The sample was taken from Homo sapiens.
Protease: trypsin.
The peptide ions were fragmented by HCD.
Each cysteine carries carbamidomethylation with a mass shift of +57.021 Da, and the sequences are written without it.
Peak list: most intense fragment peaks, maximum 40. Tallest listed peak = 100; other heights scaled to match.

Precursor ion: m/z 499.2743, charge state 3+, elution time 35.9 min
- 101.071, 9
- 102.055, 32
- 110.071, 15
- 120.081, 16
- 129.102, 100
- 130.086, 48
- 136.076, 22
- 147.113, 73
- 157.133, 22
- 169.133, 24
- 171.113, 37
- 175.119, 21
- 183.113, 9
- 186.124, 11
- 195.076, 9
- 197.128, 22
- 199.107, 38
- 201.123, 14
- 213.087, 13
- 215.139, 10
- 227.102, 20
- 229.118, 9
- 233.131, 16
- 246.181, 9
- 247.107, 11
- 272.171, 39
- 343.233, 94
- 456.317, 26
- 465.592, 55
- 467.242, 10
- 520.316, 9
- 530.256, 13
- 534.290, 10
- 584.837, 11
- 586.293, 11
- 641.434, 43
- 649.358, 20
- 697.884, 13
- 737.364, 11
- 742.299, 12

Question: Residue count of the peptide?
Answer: It has 14 residues.

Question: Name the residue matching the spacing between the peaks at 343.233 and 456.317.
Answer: The gap is 113.084, which matches leucine or isoleucine (L/I), residue mass 113.084.

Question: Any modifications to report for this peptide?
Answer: Negative.

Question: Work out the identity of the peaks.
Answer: 147.113 -> y1, 246.181 -> y2, 343.233 -> y3, 456.317 -> y4, 641.434 -> y6, 520.316 -> y10++, 584.837 -> y11++, 649.358 -> y12++, 697.884 -> y13++, 465.592 -> y13+++, 199.107 -> b2, 742.299 -> b7, 129.102 -> y1-H2O, 130.086 -> y1-NH3, 171.113 -> a2, 169.133 -> internal PV-CO, 186.124 -> internal GK, 197.128 -> internal PV, 227.102 -> internal PE, 102.055 -> imm. E

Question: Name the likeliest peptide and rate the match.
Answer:
1. TPEENGNLGKIPVK	99%